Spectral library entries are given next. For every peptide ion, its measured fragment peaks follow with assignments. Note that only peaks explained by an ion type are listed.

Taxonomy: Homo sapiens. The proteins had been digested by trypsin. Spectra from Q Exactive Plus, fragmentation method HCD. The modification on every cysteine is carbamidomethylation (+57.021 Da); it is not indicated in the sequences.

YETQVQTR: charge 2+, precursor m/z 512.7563
101.071;7 immonium Q
102.055;7 immonium E
112.087;6 immonium R-NH3
136.076;100 immonium Y
158.092;4 y1-NH3
175.119;20 y1
212.103;5 TQ-H2O internal
230.113;9 TQ internal
265.118;49 a2
276.167;7 y2
293.112;20 b2
386.211;5 y3-H2O
387.198;4 y3-NH3
404.225;17 y3
503.294;28 y4
614.325;7 y5-NH3
631.351;19 y5
732.398;71 y6
843.430;9 y7-H2O
861.442;16 y7
ID confidence: 99%

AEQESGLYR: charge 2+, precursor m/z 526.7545
101.071;46 immonium Q
102.055;36 immonium E
136.076;28 immonium Y
173.092;89 a2
175.119;59 y1
201.087;46 b2
240.098;23 EQ-H2O internal
258.108;17 EQ internal
321.154;12 y2-NH3
338.182;39 y2
417.708;58 y7-H2O++
451.267;12 y3
508.288;47 y4
595.319;100 y5
706.351;13 y6-H2O
724.362;75 y6
834.408;12 y7-H2O
835.395;38 y7-NH3
852.420;77 y7
ID confidence: 99%

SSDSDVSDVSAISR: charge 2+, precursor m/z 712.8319
147.076;12 a2
157.060;12 b2-H2O
175.071;21 b2
175.119;16 y1
203.065;12 SD internal
262.151;15 y2
272.087;20 b3-H2O
290.098;13 b3
300.082;12 DSD-H2O internal
318.093;13 DSD internal
474.143;15 b5-H2O
492.156;15 b5
632.372;34 y6
747.399;24 y7
834.431;100 y8
933.498;29 y9
1048.525;19 y10
1135.556;13 y11
1250.576;7 y12
ID confidence: 99%